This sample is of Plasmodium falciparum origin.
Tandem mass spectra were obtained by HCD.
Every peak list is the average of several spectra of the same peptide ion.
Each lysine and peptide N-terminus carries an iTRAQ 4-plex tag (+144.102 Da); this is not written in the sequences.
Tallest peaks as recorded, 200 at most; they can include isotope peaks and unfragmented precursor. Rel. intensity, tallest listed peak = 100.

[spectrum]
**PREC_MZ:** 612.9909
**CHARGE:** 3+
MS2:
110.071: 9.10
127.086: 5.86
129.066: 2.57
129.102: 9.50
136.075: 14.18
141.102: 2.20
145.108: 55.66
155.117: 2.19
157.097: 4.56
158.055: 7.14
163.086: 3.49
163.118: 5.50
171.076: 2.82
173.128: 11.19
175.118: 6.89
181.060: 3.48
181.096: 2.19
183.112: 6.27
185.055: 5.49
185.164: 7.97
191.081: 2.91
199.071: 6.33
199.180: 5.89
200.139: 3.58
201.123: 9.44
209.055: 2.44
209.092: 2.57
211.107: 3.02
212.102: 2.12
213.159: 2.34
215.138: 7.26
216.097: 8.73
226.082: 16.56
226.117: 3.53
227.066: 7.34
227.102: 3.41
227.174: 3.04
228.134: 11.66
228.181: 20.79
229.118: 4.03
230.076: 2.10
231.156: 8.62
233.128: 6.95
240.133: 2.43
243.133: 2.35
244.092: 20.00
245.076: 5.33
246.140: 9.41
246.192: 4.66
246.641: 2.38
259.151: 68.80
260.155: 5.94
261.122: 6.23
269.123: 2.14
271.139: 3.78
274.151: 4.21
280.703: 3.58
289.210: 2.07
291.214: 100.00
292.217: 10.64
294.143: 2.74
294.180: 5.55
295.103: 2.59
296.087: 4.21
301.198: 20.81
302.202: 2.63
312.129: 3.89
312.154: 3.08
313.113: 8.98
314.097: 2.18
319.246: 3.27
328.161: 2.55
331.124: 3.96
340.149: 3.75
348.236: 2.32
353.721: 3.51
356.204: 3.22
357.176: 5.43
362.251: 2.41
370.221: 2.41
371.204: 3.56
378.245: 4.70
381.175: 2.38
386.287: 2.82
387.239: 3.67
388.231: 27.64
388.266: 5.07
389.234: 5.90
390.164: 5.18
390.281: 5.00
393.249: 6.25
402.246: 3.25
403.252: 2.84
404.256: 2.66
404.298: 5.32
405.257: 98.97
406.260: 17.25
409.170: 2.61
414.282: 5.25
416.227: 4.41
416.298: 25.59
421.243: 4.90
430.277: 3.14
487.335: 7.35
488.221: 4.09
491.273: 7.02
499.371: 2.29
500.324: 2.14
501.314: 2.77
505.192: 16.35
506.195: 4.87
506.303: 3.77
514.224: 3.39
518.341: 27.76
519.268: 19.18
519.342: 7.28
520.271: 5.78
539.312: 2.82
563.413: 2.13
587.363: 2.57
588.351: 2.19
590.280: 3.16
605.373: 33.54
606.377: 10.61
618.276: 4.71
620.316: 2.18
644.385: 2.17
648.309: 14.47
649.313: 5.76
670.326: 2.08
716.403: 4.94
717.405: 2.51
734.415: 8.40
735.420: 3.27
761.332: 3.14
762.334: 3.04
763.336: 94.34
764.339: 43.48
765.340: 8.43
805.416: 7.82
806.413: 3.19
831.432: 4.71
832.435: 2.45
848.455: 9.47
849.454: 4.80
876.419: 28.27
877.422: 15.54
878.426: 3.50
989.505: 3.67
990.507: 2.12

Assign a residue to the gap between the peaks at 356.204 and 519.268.
Between the peaks lies a gap of 163.064, matching tyrosine (Y), for which the residue mass is 163.063.

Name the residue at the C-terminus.
K (lysine).

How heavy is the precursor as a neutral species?
1835.951 Da, the result of (m/z minus 1.00728) times 3.

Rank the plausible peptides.
NPYEDLLNESINK
Posterior probability: 0.99

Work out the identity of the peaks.
291.214 [y1 +K], 405.257 [y2 +N], 518.341 [y3 +I], 605.373 [y4 +S], 734.415 [y5 +E], 848.455 [y6 +N], 259.151 [b1 +N], 356.204 [b2 +P], 519.268 [b3 +Y], 648.309 [b4 +E], 763.336 [b5 +D], 876.419 [b6 +L], 989.505 [b7 +L], 388.231 [y2-NH3], 500.324 [y3-H2O], 501.314 [y3-NH3], 587.363 [y4-H2O], 588.351 [y4-NH3], 716.403 [y5-H2O], 831.432 [y6-NH3], 231.156 [a1], 491.273 [a3], 620.316 [a4], 173.128 [int(SI-CO)], 183.112 [int(SI-H2O)], 199.180 [int(LL-CO)], 200.139 [int(LN-CO)], 201.123 [int(SI)], 216.097 [int(NE-CO)], 226.082 [int(NE-H2O)], 227.066 [int(ED-H2O)], 227.174 [int(LL)], 228.134 [int(LN)], 229.118 [int(DL)], 233.128 [int(PY-CO)], 244.092 [int(NE)], 245.076 [int(ED)], 261.122 [int(PY)], 313.113 [int(NES-H2O)], 331.124 [int(NES)], 357.176 [int(LNE)], 390.164 [int(PYE)], 505.192 [int(PYED)], 618.276 [int(PYEDL)], 136.075 [immonium Y], 145.108 [tag ion], 260.155 [b1 M+1], 292.217 [y1 M+1], 389.234 [y2-NH3 M+1], 406.260 [y2 M+1], 506.195 [int(PYED) M+1], 519.342 [y3 M+1], 520.271 [b3 M+1], 606.377 [y4 M+1], 649.313 [b4 M+1], 717.405 [y5-H2O M+1], 735.420 [y5 M+1], 764.339 [b5 M+1], 765.340 [b5 M+2], 832.435 [y6-NH3 M+1], 849.454 [y6 M+1], 877.422 [b6 M+1], 878.426 [b6 M+2], 990.507 [b7 M+1]

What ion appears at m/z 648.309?
That peak, m/z 648.309, is b4: the first 4 residues (NPYE), charge 1+.

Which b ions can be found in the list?
b1, b2, b3, b4, b5, b6 and b7.

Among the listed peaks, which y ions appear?
y1, y2, y3, y4, y5 and y6.